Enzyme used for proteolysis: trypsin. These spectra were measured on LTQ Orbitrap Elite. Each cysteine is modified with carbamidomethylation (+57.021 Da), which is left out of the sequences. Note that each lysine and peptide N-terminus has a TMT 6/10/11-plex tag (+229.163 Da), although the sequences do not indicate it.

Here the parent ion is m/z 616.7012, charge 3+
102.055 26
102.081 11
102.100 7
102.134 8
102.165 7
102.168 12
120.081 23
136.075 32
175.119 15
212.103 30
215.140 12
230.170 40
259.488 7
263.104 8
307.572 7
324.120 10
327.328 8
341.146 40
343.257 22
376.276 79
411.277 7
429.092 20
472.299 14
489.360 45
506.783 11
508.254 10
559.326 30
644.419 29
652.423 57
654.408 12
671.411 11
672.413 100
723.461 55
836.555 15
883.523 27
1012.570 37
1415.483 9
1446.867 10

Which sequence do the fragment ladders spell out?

In neutral form, the 3+ precursor at m/z 616.7012 has a mass of 1847.082 Da.

Stepping through the y ions from the C-terminus, beginning from water plus a proton (19.018):
y1 376.276: +357.258 = K(+229.16)
y2 489.360: +113.084 = L/I
y3 652.423: +163.063 = Y
y4 723.461: +71.038 = A
y5 836.555: +113.094 = L/I
End of the y ladder to MH+: 1011.53 = unidentified residues

The b series goes from the N-terminus, and its starting value is a proton (1.007):
b1 343.257: +342.250 = L/I with the terminal +229.16
b2 472.299: +129.042 = E
b3 559.326: +87.027 = S
b4 672.413: +113.087 = L/I
b6 883.523: +211.110 = a mass that would fit N + P
b7 1012.570: +129.047 = E

Together the steps give LESL<gap 211.110>ELAYLK, with each open stretch written as its mass. L is written for L/I.

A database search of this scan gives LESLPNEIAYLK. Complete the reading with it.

PN weighs 211.096, for the gap of 211.110.
Its calculated mass is 1847.081 Da, and the precursor gives 1847.082.

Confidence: near certain
Peak assignments: 672.413 (b4); 376.276 (y1); 652.423 (y3); 723.461 (y4); 489.360 (y2); 230.170 (intact tag); 341.146 (internal PNE); 1012.570 (b7); 136.075 (Y immonium); 559.326 (b3); 212.103 (internal PN); 644.419 (a4); 883.523 (b6); 102.055 (E immonium); 343.257 (b1); 836.555 (y5); 472.299 (b2); 654.408 (b4-H2O)